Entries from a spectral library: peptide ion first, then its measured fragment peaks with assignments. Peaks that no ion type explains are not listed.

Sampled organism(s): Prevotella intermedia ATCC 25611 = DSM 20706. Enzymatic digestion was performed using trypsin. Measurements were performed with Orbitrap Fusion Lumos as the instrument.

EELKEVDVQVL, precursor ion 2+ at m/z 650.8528
101.071 38 imm(Q)
102.055 7 a1
132.102 24 y1
187.107 7 internal VD-28
200.139 7 internal VQ-28
201.123 8 internal EV-28
215.102 16 internal VD
228.134 18 internal VQ
229.118 9 internal EV
231.097 11 a2
231.170 69 y2
241.082 12 b2-18
259.092 19 b2
341.218 14 y3-18
343.161 15 internal DVQ
354.166 10 b3-18
422.207 7 b7^2
443.214 7 internal EVDV
462.738 7 b8-18^2
463.236 7 b8-18^2 M+1
471.742 11 b8^2
472.241 13 internal KEVD
482.260 7 b4-18
611.304 18 b5-18
629.315 12 b5
710.372 21 b6-18
728.383 18 b6
801.435 12 y7
825.399 100 b7-18
843.409 67 b7
924.469 27 b8-18
942.477 57 b8
1052.525 24 b9-18
1070.535 53 b9
Confidence: very strong, 99%

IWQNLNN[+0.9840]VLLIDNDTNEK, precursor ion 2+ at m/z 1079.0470
147.112 20 y1
159.091 40 imm(W)
272.175 25 a2
300.171 61 b2
342.176 20 internal NLN
356.194 24 internal QNL
390.198 22 y3
491.245 44 y4
606.271 30 y5
720.318 40 y6
835.343 100 y7
948.430 60 y8
1061.508 40 y9
1157.573 23 y10-17
1174.594 48 y10
1388.698 24 y12
1615.835 23 y14
Confidence: strong, 90%
Close rivals: IWQNLN[+0.9840]NVLLIDNDTNEK, very weak, 5%

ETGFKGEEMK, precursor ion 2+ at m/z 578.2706
84.080 9 imm(K-17)
102.054 5 a1
104.052 16 imm(M)
120.080 15 imm(F)
129.102 50 y1-18
130.086 18 y1-17
147.112 40 y1
203.102 11 a2
213.087 8 b2-18
231.097 6 b2
260.143 4 y2-18
270.108 4 b3-18
276.170 4 internal FK
278.153 47 y2
288.119 6 b3
316.114 6 internal GEE
361.181 4 y6^2
389.183 13 y3-18
407.194 10 y3
434.715 5 y7^2
444.209 6 internal KGEE
463.226 22 y8^2
504.744 4 y9-18^2
513.750 32 y9^2
569.266 100 p-18^2
575.250 10 y5-18
593.260 47 y5
602.294 4 b6-18
703.342 5 y6-18
721.355 31 y6
731.336 8 b7-18
749.346 9 b7
860.378 15 b8-18
868.422 8 y7
878.389 13 b8
925.444 35 y8
991.420 5 b9-18
1009.430 5 b9
Confidence: very strong, 99%